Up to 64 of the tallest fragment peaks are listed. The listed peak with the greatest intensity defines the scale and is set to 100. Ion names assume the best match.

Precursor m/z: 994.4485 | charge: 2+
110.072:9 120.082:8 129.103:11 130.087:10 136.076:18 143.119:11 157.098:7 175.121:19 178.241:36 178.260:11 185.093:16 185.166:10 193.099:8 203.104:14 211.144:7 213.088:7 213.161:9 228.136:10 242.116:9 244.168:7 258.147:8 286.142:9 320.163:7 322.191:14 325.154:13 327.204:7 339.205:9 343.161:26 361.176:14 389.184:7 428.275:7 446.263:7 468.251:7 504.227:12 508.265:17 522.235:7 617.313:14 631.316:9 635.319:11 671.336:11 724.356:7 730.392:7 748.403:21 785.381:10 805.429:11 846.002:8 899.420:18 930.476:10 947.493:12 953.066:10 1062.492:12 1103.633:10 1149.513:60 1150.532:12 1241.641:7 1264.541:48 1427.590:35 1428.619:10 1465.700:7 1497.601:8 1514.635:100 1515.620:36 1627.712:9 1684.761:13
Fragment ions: y1 = 175.121 | y2 = 322.191 | y3 = 508.265 | y4 = 671.336 | y5 = 785.381 | y6 = 899.420 | y7 = 1062.492 | y8 = 1149.513 | y9 = 1264.541 | y10 = 1427.590 | y11 = 1514.635 | y12 = 1627.712 | y13 = 1684.761 | b2 = 203.104 | b4 = 361.176 | b7 = 724.356 | y11-NH3 = 1497.601 | b2-H2O = 185.093 | b3-H2O = 286.142 | b4-H2O = 343.161 | int GIS = 258.147 | imm F = 120.082 | imm Y = 136.076
Leading candidate: TTTGISYDSYNNYWFR
Posterior probability: 0.99
Other candidates: none in contention
Calculated mass: 1986.8748 Da; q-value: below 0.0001; Organism: Moorella thermoacetica

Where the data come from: Material from Moorella thermoacetica ATCC 39073 was analysed. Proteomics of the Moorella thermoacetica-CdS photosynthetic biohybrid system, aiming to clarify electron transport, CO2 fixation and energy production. Sample conditions: strain: ATCC 39073. The protease used was trypsin. Mass spectrometer: Orbitrap Fusion Lumos. Fragmentation method: HCD.